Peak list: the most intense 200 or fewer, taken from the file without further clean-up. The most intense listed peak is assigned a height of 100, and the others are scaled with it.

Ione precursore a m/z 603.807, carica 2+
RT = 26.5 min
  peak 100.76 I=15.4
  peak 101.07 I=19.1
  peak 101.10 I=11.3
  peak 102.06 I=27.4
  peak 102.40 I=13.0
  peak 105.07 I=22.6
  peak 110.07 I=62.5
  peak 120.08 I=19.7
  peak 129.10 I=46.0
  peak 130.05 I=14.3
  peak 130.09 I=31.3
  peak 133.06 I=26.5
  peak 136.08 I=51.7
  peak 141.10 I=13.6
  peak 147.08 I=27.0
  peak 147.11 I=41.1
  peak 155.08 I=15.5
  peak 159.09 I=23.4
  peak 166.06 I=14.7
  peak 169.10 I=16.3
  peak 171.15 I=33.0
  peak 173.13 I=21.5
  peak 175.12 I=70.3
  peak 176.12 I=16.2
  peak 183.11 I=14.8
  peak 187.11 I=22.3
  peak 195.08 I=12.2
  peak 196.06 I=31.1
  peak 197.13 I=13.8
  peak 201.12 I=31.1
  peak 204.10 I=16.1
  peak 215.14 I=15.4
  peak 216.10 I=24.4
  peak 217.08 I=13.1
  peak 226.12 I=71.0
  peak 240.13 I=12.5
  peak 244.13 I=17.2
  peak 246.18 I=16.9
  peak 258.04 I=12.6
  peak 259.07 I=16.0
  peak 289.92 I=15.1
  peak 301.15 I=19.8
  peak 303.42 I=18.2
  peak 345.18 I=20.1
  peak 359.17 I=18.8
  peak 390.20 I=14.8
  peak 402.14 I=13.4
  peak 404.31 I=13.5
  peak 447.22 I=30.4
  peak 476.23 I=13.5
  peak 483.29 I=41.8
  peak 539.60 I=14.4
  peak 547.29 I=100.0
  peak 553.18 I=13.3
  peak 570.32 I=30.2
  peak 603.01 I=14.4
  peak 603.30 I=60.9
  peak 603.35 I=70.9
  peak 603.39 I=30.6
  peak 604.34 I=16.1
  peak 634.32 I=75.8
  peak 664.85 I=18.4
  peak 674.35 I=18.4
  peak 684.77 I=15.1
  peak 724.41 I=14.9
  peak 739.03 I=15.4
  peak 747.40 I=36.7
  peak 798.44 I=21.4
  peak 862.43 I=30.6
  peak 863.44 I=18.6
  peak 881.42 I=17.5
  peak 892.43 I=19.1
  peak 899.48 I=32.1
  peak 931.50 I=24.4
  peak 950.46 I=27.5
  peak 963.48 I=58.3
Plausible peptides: {"GSVTDLSPGM(+15.99)VK": "firm, 98%"}
Theoretical neutral mass: 1205.5962 Da | Cleavages seen: 7 of 11 | Protein match: Conserved protein (Rv3038c, I6YAZ1) | Measured neutral mass: 1205.599 Da
Fragment assignments: 129.10 -> y(1)-H2O; 130.09 -> y(1)-NH3; 147.11 -> y(1); 226.12 -> b(3)-H2O; 244.13 -> b(3); 246.18 -> y(2); 345.18 -> b(4); 483.29 -> y(5)-CH4SO; 547.29 -> y(5); 570.32 -> y(6)-CH4SO; 634.32 -> y(6); 747.40 -> y(7); 798.44 -> y(8)-CH4SO; 862.43 -> y(8); 863.44 -> y(8) isotope; 899.48 -> y(9)-CH4SO; 963.48 -> y(9)

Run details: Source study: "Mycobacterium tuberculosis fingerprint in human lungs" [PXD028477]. The study covers Homo sapiens and Mycobacterium tuberculosis H37Rv. The peptides result from digestion with trypsin. Instrument = Q Exactive HF-X.